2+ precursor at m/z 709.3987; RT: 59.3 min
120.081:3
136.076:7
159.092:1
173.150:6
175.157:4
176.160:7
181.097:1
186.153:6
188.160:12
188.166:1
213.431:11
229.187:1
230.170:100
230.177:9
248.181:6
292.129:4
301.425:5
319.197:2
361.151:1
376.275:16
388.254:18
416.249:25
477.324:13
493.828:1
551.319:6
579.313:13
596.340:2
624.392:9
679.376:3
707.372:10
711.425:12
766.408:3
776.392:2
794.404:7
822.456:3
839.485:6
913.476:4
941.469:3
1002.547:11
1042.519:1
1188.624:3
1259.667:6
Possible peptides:
1) (tmt)-WYQSFTK(tmt) - very strong
Formula: C63[13C]8H102N12[15N]2O16
Calculated mass: 1416.7807 Da
Explained intensity: 77%
Cleavages seen: 6 of 6
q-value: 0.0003
Species: Mus musculus
Residues whose order the peaks leave open: none
Assigned peaks: imm F 120.08, imm Y 136.08, imm W 159.09, tag ion 230.17, internal YQ 292.13, y1 376.28, a1 388.25, b1 416.25, y2 477.32, a2 551.32, b2 579.31, y3 624.39, a3 679.38, b3 707.37, y4 711.43, a4 766.41, b4-H2O 776.39, b4 794.40, y5-NH3 822.46, y5 839.49, a5 913.48, b5 941.47, y6 1002.55, b6 1042.52

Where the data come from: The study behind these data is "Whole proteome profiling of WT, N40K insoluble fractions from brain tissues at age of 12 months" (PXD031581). Species: Mus musculus. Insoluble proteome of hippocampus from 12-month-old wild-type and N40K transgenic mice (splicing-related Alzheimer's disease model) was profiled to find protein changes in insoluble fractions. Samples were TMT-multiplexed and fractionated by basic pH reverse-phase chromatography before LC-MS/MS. Hippocampus extracted with RIPA; insoluble pellet in 8 M urea/2% SDS, in-gel digestion, TMT labeling, basic pH RP-HPLC into 80 fractions, 2.5 h C18 nanoLC gradient, Q Exactive HF data-dependent MS/MS. The peptides result from digestion with trypsin. Tandem mass spectra were obtained on Q Exactive HF by means of HCD fragmentation.